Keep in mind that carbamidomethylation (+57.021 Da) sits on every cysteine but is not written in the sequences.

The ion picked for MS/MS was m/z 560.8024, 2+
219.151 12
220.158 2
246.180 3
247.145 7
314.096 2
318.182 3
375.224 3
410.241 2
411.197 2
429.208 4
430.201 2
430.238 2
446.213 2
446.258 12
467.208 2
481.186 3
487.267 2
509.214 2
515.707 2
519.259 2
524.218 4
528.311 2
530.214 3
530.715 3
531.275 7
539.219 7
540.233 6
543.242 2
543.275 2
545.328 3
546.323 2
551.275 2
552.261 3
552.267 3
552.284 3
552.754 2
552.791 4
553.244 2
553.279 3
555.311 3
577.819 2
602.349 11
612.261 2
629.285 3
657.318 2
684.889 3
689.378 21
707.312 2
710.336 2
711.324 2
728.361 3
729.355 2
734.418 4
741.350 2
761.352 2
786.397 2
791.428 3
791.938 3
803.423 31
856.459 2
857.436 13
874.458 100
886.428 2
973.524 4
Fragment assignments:
219.151,a2
246.180,y2
247.145,b2
318.182,b3
375.224,y3
446.258,y4
487.267,y10^2
519.259,b5
528.311,y5-17
545.328,y5
552.284,prec-17^2
552.791,prec-17^2 iso1
602.349,y6
689.378,y7
728.361,b8-18
729.355,b8-17
786.397,y8-17
803.423,y8
856.459,y9-18
857.436,y9-17
874.458,y9
973.524,y10
Peptide call: FVANSGVAEVK
P(correct): 0.99
PTMs: none | Formula: C50H81N13O16 | Monoisotopic mass: 1119.5924 Da | Intensity explained: 68% | Bonds covered: 9 of 10 | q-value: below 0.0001 | Neutral mass: 1119.590 Da

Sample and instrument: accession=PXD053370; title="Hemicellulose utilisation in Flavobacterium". The analysed material came from Flavobacterium sp. F52. Recorded for this sample: material: whole cells; medium: minimal A medium with glucose. Digest: trypsin. Instrument for these spectra: Orbitrap Fusion.